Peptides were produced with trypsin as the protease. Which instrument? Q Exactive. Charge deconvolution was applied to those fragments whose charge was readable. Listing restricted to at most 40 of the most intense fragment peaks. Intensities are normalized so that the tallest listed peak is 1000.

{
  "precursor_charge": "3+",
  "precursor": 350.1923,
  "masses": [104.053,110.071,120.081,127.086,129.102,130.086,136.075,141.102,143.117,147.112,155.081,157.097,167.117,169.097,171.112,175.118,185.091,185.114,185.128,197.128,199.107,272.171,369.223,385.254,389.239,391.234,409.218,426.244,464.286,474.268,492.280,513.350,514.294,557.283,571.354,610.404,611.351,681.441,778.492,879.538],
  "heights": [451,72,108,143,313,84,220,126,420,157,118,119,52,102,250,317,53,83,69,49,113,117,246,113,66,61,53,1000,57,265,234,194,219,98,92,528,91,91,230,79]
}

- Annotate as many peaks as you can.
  {"175.12": "y1", "272.17": "y2", "369.22": "y3", "185.11": "y3²⁺", "426.24": "y4", "557.28": "y5", "391.23": "b3", "492.28": "b4", "409.22": "y4-NH3", "474.27": "b4-H2O", "464.29": "a4", "127.09": "int. GP-CO", "155.08": "int. GP", "104.05": "M immonium", "136.08": "Y immonium"}

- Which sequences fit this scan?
  KVYTMGPPR [very strong, 99%]

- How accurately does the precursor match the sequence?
  With a calculated m/z of 350.1918, the error comes to +1.5 ppm.

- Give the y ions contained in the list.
  y1, y2, y3, y4 and y5.

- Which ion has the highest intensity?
  Peak m/z 426.244 -> y4: the last 4 residues (GPPR), charge 1+.